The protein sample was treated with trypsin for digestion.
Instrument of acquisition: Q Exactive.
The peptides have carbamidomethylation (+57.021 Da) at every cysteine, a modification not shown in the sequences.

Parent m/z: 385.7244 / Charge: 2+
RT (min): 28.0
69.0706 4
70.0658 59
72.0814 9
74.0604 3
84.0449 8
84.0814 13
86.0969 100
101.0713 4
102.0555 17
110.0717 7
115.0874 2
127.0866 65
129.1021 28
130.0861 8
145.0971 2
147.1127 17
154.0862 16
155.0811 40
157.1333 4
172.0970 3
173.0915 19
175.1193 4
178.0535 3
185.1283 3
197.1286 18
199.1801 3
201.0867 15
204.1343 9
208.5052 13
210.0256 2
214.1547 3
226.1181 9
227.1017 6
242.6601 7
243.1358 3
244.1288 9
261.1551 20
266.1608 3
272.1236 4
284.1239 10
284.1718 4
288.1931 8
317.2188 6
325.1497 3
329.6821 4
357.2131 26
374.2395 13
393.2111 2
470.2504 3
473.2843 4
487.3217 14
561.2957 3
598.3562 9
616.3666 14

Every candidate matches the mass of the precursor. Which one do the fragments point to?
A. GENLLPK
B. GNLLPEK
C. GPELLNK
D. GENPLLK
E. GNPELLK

The answer is C.

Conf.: 0.99
Fragment annotation: y1 = 147.1127; y2 = 261.1551; y3 = 374.2395; y4 = 487.3217; y5 = 616.3666; y6++ = 357.2131; b2 = 155.0811; b3 = 284.1239; y1-H2O = 129.1021; y1-NH3 = 130.0861; y2-NH3 = 244.1288; y5-H2O = 598.3562; a2 = 127.0866; internal PE = 227.1017; internal EL = 243.1358; imm. P = 70.0658; imm. E-H2O = 84.0449; imm. K-NH3 = 84.0814; imm. L/I = 86.0969; imm. E = 102.0555